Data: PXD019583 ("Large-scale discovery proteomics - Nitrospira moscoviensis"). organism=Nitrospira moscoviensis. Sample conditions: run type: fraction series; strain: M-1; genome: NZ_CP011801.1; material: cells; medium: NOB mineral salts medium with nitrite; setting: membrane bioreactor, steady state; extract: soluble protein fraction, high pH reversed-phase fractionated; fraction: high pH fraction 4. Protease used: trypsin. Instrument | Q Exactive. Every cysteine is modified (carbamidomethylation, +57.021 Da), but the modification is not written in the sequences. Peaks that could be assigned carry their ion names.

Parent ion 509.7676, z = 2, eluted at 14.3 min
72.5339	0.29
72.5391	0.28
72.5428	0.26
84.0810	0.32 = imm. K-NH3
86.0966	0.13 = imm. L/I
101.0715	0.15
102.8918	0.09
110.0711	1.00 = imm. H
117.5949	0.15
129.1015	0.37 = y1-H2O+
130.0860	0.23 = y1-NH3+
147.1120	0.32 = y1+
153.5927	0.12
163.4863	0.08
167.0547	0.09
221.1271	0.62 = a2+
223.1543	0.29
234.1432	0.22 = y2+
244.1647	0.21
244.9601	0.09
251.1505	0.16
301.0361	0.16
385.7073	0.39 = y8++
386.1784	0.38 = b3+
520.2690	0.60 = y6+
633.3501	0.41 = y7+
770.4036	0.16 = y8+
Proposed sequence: TFHIGGTASK
Match confidence: 99%
Modifications: none
Elemental formula: C45H71N13O14
Error: -3.6 ppm
Cleavages seen: 5 of 9
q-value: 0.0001
Source protein: DNA-directed RNA polymerase subunit beta' (rpoC, A0A0K2G9J9)
Protein positions: 916-925
Taxon: Nitrospira moscoviensis
Neutral mass: 1017.521 Da
Residues the ladder does not order: T1-F2, G5-A8